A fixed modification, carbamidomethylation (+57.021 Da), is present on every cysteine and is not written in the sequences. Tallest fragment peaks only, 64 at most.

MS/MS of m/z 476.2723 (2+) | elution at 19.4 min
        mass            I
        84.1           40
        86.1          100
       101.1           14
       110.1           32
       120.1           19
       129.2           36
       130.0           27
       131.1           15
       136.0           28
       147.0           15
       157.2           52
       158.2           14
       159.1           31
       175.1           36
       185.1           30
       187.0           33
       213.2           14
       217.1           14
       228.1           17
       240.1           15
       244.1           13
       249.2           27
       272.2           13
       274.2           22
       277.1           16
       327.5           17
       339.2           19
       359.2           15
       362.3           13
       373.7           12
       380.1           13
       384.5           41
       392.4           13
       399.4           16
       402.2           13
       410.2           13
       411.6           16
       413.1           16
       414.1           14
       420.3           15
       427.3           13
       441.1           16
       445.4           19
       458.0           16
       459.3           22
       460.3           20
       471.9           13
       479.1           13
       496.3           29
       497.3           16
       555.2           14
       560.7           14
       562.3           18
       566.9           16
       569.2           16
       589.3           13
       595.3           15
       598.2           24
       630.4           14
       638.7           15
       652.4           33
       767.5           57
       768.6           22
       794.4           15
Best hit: ALDGVHAIR
Conf.: near certain
Not ruled out: none
PTMs: none
Calculated mass: 950.5298 Da
Precursor mass error: +0.3 ppm
Intensity explained: 36%
Cleavages seen: 6 of 8
Protein: RNA recognition motif-containing protein (TGME49_320100, A0A125YP27)
Organism: Toxoplasma gondii
Observed mass: 950.530 Da
Fragment matches: imm(L/I) = 86.1; y7+ = 767.5; a2+ = 157.2; y7++ = 384.5; y1+ = 175.1; y6+ = 652.4; imm(H) = 110.1; b2+ = 185.1; y4+ = 496.3; y7+ isotope = 768.6; b4-H2O+ = 339.2; y5+ = 595.3; y3+ = 359.2; a3+ = 272.2

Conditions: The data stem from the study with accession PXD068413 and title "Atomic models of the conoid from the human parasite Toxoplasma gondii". In terms of species, the sample is from Toxoplasma gondii. Peptides were produced with trypsin as the protease. Acquired on Orbitrap Eclipse. Fragment m/z values are accurate only to about 0.5.